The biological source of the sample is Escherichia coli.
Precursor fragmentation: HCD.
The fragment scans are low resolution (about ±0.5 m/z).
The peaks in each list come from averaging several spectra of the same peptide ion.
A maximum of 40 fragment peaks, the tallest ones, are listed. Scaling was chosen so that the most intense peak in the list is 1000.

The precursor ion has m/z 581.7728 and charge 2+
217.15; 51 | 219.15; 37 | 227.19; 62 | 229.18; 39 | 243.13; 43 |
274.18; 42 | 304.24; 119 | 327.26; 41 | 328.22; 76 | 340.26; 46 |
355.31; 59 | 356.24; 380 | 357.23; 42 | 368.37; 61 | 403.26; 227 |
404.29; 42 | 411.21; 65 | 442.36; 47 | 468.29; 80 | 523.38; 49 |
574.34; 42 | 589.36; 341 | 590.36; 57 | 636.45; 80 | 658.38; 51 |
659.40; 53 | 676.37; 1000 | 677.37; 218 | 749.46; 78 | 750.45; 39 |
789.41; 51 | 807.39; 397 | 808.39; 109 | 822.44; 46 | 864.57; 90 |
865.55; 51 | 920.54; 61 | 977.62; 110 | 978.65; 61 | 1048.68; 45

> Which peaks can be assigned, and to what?
243.13: b_2, 304.24: y_2, 328.22: a_3, 356.24: b_3, 357.23: b_3 M+1, 403.26: y_3, 574.34: b_5, 589.36: y_4, 590.36: y_4 M+1, 658.38: y_5-H2O, 659.40: y_5-NH3, 676.37: y_5, 677.37: y_5 M+1, 789.41: y_6-H2O, 807.39: y_6, 808.39: y_6 M+1, 920.54: y_7

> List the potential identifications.
  Q(pyro)MLMSWVER (confidence 0.99)